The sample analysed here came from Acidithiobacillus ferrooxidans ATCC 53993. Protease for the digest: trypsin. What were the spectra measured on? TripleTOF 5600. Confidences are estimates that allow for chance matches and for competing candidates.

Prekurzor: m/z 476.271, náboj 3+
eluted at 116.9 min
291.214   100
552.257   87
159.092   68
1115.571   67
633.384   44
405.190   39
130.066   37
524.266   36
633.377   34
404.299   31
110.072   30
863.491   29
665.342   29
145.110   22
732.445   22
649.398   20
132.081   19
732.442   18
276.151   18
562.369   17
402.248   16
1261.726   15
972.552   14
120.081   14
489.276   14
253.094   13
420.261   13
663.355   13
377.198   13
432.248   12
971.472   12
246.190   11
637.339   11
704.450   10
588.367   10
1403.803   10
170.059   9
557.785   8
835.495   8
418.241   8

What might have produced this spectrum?
(itraq4)-MEFIISSAIK(itraq4), probability 99%

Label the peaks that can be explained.
120.081 imm(F)
145.110 whole tag
276.151 b1
291.214 y1
377.198 a2
404.299 y2
405.190 b2
524.266 a3
552.257 b3
562.369 y4
649.398 y5
665.342 b4

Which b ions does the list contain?
b1, b2, b3 and b4.

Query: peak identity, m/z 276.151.
m/z 276.151 is due to b1, that is, the first residue (M), charge 1+.

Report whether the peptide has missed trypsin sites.
Zero missed sites.

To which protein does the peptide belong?
Phosphoenolpyruvate synthase (DN052_00360, A0A2W1KGQ2), residues 516 to 525.